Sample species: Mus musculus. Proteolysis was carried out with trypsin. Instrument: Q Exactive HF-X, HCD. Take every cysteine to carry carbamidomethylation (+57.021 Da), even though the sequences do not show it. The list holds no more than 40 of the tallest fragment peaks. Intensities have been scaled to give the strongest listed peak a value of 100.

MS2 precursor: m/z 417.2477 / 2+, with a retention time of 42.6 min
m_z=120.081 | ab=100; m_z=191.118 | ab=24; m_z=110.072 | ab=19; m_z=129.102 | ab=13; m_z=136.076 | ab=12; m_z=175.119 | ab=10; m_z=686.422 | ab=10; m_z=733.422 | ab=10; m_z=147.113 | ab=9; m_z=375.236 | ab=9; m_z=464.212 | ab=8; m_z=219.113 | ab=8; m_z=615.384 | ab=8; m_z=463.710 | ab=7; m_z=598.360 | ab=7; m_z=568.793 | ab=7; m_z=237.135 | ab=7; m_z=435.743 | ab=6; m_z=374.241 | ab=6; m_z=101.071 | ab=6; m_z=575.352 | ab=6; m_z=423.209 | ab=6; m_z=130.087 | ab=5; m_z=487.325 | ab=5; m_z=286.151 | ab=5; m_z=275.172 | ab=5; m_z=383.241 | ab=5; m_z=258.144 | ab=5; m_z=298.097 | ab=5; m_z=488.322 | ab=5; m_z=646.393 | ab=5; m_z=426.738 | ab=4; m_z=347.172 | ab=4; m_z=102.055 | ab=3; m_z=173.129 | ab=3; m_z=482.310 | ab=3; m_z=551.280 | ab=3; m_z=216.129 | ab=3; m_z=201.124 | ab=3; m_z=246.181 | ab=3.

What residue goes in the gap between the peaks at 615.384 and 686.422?
The spacing comes out at 71.038. That corresponds to alanine (A), residue mass 71.037.

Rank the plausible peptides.
FAQIVQK - 99%

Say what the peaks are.
120.081: immonium F, 191.118: a2, 129.102: y1-18, 686.422: y6, 147.113: y1, 219.113: b2, 615.384: y5, 598.360: y5-17, 374.241: y3, 101.071: immonium Q, 130.087: y1-17, 487.325: y4, 275.172: y2, 258.144: y2-17, 347.172: b3
Likely co-fragmented peptide: FACHSASLTVR, charge 3, m/z 416.87; its peaks: 175.119: y1, 375.236: y3, 488.322: y4, 575.352: y5, 646.393: y6, 733.422: y7